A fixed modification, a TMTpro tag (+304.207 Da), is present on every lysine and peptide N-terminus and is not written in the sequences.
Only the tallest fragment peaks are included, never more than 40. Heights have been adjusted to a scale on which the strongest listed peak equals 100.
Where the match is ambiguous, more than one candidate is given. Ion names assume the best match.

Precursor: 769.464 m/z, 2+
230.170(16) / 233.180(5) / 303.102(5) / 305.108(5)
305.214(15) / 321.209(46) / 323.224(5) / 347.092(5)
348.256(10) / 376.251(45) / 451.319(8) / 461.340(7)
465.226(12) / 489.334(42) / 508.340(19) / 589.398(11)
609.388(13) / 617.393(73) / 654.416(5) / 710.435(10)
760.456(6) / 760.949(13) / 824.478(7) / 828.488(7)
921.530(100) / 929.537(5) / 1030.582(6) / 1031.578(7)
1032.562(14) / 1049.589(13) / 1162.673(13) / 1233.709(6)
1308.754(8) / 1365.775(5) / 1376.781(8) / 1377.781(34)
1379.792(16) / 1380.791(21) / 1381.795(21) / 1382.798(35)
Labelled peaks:
- y6, 921.530
- b3, 617.393
- b1, 376.251
- b2, 489.334
- y2, 508.340
- tag ion, 305.214
- y7-NH3, 1032.562
- y8, 1162.673
- precursor-NH3++, 760.949
- y3, 609.388
- y7, 1049.589
- a3, 589.398
- a1, 348.256
- y4, 710.435
- y1, 451.319
- y7-H2O, 1031.578
- y5, 824.478
- b5, 828.488
- a2, 461.340
- b7, 1030.582
- precursor-H2O++, 760.456
- b6, 929.537
Proposed peptides:
1. AIQPNTTGK, probability 99%
Modified residues: only the fixed ones
Calculated mass: 1536.9121 Da
Share of listed intensity explained: 63%
Bond coverage: 8 of 8
Residues the ladder does not order: none

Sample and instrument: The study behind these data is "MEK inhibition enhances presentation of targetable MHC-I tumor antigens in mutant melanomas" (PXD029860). Organism: Homo sapiens. Recorded for this sample: strain: SK-MEL-28; material: melanoma cells. Protein digestion was performed with trypsin. Peptides were fragmented with HCD and the spectra were recorded on Orbitrap Exploris 480.